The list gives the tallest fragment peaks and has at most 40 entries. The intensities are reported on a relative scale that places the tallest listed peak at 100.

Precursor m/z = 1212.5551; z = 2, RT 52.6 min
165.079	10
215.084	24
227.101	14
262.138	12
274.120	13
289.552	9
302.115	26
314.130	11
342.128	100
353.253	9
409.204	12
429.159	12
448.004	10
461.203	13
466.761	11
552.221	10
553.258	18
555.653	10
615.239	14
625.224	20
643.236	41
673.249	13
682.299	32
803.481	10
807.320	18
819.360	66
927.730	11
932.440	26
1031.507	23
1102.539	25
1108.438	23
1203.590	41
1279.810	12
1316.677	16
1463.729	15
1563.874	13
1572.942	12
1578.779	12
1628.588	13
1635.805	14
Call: [+26.0157]-MGSPEDFGNFITAVIHEGSFDK (confidence 0.85)
Error: -6.1 ppm; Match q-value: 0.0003; Protein: L-glutamate gamma-semialdehyde dehydrogenase (Fjoh_1753, A5FJ30); Protein positions: 356-377; Residues the ladder does not order: M1-G2, P4-D6, F7-N9, G18-S19, D21-K22
Explained peaks: 342.128 internal-PED; 819.360 y_7; 643.236 b_6; 1203.590 y_11; 682.299 y_6; 302.115 b_3; 932.440 y_8; 1102.539 y_10; 215.084 b_2; 1108.438 b_10; 1031.507 y_9; 625.224 b_6-H2O; 553.258 y_5; 1316.677 y_12; 1463.729 y_13; 615.239 a_6; 227.101 internal-PE; 274.120 a_3; 429.159 internal-SPED; 262.138 y_2; 409.204 y_3; 314.130 internal-SPE

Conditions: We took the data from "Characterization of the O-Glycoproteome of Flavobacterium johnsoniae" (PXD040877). Organism: Flavobacterium johnsoniae UW101. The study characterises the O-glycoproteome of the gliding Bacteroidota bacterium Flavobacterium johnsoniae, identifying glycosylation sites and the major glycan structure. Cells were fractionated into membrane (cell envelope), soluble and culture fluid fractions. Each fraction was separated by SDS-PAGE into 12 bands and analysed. The protease used was trypsin. Measurements were performed with Orbitrap Fusion Lumos as the instrument.